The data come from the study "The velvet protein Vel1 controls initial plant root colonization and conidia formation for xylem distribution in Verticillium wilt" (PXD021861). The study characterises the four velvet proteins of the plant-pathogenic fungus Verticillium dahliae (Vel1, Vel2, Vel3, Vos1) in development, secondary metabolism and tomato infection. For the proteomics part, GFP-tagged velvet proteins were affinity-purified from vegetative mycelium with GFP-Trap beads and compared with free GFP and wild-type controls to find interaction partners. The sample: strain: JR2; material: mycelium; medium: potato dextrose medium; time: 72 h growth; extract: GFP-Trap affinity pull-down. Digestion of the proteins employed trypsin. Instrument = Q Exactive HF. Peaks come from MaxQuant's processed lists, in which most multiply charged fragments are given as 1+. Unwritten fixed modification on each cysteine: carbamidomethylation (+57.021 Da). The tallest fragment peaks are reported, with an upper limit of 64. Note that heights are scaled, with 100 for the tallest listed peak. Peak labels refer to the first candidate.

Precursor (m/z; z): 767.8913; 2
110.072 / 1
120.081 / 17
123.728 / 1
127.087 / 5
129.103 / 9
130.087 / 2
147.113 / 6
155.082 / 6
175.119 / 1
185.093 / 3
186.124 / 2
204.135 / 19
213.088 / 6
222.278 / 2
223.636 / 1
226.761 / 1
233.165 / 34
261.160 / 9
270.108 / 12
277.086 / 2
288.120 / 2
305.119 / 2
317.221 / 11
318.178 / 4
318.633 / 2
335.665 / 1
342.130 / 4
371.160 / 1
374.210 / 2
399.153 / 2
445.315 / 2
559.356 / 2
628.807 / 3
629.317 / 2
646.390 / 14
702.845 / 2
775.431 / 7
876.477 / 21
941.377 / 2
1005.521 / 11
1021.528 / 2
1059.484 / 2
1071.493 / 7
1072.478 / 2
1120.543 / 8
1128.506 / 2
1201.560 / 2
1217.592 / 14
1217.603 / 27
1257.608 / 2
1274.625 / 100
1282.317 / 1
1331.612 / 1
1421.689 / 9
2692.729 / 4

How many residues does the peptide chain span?
Number of residues: 14.

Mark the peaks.
147.113: y1 +K | 204.135: y2 +G | 317.221: y3 +L | 445.315: y4 +K | 559.356: y5 +N | 646.390: y6 +S | 775.431: y7 +E | 876.477: y8 +T | 1005.521: y9 +E | 1120.543: y10 +D | 1217.603: y11 +P | 1274.625: y12 +G | 1421.689: y13 +F | 261.160: b2 +LF | 318.178: b3 +G | 129.103: y1-H2O | 130.087: y1-NH3 | 186.124: y2-H2O | 1257.608: y12-NH3 | 628.807: y12-H2O 2+ | 702.845: y13-NH3 2+ | 233.165: a2 | 127.087: internal-GP-CO | 155.082: internal-GP | 185.093: internal-PD-CO | 213.088: internal-PD | 270.108: internal-GPD | 342.130: internal-PDE | 399.153: internal-GPDE | 120.081: imm(F)

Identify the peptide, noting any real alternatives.
  LFGPDETESNKLGK - 99%

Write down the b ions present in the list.
b2 and b3.

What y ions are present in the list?
y1, y2, y3, y4, y5, y6, y7, y8, y9, y10, y11, y12 and y13.